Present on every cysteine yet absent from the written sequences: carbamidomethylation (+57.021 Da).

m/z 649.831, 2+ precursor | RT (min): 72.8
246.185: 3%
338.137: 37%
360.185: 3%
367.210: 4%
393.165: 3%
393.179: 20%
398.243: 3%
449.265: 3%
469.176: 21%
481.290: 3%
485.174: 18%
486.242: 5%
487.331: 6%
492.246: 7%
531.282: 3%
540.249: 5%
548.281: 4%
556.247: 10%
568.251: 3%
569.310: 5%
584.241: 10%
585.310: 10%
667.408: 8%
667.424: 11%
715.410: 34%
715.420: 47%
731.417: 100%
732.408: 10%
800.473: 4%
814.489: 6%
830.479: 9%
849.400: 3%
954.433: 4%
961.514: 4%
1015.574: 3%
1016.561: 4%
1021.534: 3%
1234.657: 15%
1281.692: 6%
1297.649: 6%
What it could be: {"[Gln->pyro-Glu]-QPEM[Oxidation]VPMLQVK": "more likely than not, 80%", "[Gln->pyro-Glu]-QPEMVPM[Oxidation]LQVK": "less likely, 20%"}
Matched peaks (first sequence): 246.185: y2, 487.331: y4, 715.420: y6, 814.489: y7, 338.137: b3, 485.174: b4, 584.241: b5, 585.310: y10-H2O++, 556.247: a5

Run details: The sample was digested using trypsin. The mass spectrometer was timsTOF HT.